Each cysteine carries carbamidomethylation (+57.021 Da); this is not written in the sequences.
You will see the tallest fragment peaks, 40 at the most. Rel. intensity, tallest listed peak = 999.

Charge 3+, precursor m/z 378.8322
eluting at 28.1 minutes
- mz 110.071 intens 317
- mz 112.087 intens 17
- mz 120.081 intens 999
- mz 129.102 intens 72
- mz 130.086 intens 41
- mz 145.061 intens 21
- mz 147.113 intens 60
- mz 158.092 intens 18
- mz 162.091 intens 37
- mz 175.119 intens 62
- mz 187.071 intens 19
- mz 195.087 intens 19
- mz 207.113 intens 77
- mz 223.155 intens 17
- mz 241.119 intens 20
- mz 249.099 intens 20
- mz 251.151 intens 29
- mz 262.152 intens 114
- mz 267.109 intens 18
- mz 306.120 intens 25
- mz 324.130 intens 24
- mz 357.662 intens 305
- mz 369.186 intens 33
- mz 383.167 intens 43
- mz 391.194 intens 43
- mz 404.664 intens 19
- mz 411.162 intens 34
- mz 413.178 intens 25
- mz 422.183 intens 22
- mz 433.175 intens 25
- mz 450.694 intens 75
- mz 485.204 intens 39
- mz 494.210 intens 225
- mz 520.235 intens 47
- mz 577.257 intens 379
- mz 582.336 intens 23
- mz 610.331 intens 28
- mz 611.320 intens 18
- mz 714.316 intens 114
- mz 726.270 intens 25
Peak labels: 175.119 [y1 +R]; 262.152 [y2 +S]; 391.194 [y3 +E]; 520.235 [y4 +E]; 577.257 [y5 +G]; 714.316 [y6 +H]; 357.662 [y6(2+)]; 422.183 [y7(2+) +E]; 450.694 [y8(2+) +G]; 494.210 [y9(2+) +S]; 158.092 [y1-17]; 413.178 [y7-18(2+)]; 485.204 [y9-18(2+)]; 207.113 [a2]; 145.061 [SG internal]; 187.071 [GE internal]; 195.087 [HG internal]; 249.099 [EH-18 internal]; 267.109 [EH internal]; 306.120 [GEH-18 internal]; 324.130 [GEH internal]; 411.162 [SGEH internal]; 110.071 [immonium H]; 112.087 [immonium R-17]; 120.081 [immonium F]
Top hit: FSGEHGEESR - near certain, 99%
PTMs: none
Formula: C46H67N15O19
Calculated mass: 1133.4738 Da
Error: +0.9 ppm
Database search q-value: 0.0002
Precursor neutral mass: 1133.475 Da
Stretches of unproven order: none

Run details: The enzyme used for digestion was trypsin. Spectra from Orbitrap Exploris 480, fragmentation method HCD.